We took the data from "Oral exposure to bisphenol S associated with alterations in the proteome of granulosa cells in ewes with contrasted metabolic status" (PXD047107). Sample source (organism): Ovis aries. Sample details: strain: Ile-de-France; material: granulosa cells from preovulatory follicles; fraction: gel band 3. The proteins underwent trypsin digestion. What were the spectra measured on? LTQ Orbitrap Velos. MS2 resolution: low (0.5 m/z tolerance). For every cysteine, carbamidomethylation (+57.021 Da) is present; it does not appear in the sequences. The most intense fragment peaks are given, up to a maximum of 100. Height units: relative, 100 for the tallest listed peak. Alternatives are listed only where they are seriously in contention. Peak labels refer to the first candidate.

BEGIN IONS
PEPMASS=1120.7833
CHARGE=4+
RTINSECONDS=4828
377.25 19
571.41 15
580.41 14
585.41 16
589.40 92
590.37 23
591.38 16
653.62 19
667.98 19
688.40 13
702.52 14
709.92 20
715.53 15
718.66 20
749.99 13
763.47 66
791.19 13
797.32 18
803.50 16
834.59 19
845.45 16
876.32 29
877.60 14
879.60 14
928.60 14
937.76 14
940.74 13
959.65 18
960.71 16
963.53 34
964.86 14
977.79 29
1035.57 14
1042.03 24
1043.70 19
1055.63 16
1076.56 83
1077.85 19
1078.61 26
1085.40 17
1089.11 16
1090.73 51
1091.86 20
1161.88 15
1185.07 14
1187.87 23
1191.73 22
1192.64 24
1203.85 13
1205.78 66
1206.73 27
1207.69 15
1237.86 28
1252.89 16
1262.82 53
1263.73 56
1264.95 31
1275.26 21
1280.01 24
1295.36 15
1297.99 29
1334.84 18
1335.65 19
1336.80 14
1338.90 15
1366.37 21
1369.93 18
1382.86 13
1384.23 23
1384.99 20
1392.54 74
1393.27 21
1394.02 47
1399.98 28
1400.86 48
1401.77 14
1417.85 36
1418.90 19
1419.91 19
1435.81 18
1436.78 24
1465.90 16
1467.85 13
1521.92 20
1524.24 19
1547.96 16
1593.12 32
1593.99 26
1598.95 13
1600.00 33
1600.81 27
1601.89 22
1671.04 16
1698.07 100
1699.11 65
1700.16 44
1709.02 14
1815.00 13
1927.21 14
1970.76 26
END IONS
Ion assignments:
* 377.25 = y3
* 571.41 = y5-18
* 589.40 = y5
* 590.37 = y5 M+1
* 667.98 = b11^2+
* 702.52 = y6
* 718.66 = b12^2+
* 763.47 = b6
* 803.50 = y7
* 959.65 = b8-18
* 963.53 = y8
* 977.79 = b8
* 1076.56 = y9
* 1090.73 = b9
* 1091.86 = b9 M+1
* 1191.73 = y10
* 1205.78 = b10
* 1206.73 = b10 M+1
* 1262.82 = y11
* 1280.01 = y21^2+
* 1392.54 = y23^2+
* 1399.98 = y12
* 1435.81 = b12
* 1467.85 = b24^2+
* 1598.95 = b13
* 1698.07 = b14
* 1699.11 = b14 M+1
Best match: RPCFSDLTLDETYVPKPFDEKFFTFHADICTLPDTEK
Match confidence: confident, 99%
Formula: C204H299N47O63S2
Calculated monoisotopic mass: 4479.1079 Da
Precursor mass error: -0.9 ppm
Intensity explained: 41%
Neutral mass: 4479.104 Da
Order not fixed by the main ion series: R1-D6, L7-T8, P15-K16, P17-T24, P33-D34, T35-K37